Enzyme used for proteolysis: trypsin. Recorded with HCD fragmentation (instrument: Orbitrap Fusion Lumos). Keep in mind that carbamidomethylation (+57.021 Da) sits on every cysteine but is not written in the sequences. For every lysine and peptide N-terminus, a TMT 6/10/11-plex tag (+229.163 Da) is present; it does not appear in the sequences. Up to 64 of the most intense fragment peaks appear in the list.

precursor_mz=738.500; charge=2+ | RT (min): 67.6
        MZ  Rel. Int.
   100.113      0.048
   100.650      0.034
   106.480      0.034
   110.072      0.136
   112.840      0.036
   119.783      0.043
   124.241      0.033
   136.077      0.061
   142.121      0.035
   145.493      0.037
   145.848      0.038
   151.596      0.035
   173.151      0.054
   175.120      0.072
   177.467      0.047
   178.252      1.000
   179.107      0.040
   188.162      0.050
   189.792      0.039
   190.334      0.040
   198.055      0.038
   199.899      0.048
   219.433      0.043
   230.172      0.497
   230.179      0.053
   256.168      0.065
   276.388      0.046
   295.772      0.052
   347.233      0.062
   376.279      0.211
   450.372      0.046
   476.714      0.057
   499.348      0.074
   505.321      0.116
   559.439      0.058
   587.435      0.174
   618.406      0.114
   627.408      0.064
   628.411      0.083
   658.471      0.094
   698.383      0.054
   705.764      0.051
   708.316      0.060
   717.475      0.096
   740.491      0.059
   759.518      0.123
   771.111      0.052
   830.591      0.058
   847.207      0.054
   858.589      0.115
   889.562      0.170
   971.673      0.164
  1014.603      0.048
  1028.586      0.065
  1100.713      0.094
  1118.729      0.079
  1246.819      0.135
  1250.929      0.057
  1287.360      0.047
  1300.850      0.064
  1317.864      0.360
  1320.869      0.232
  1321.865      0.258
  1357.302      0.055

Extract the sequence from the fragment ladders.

With m/z 738.500 and charge 2+, the precursor has a neutral mass of 1474.985 Da.

y series, reading in from the C-terminus, initial value water plus a proton (19.018):
y1 376.279: +357.261 = K(+229.16)
y2 505.321: +129.042 = E
y3 618.406: +113.085 = L/I
y4 717.475: +99.069 = V
y6 889.562: +172.087 = a gap that could be A + T
From the final y ion to the full peptide (MH+): 586.43 = K(+229.16) with the terminal +229.16

Starting from a proton (1.007), the b series reads from the N-terminus:
b1 587.435: +586.428 = K(+229.16) with the terminal +229.16
b2 658.471: +71.036 = A
b3 759.518: +101.047 = T
b4 858.589: +99.071 = V
b5 971.673: +113.084 = L/I
b6 1100.713: +129.040 = E
Whole peptide (MH+, less water) minus the last b ion: 357.27 = K(+229.16)

The matching sequence is KATVLEK, which has a calculated mass of 1474.969 Da. Telling L from I takes more than these masses.

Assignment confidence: very high, 99%
Fragment ions:
230.17  tag ion
376.28  y1
505.32  y2
559.44  a1
587.44  b1
618.41  y3
658.47  b2
717.48  y4
759.52  b3
830.59  a4
858.59  b4
889.56  y6
971.67  b5
1100.71  b6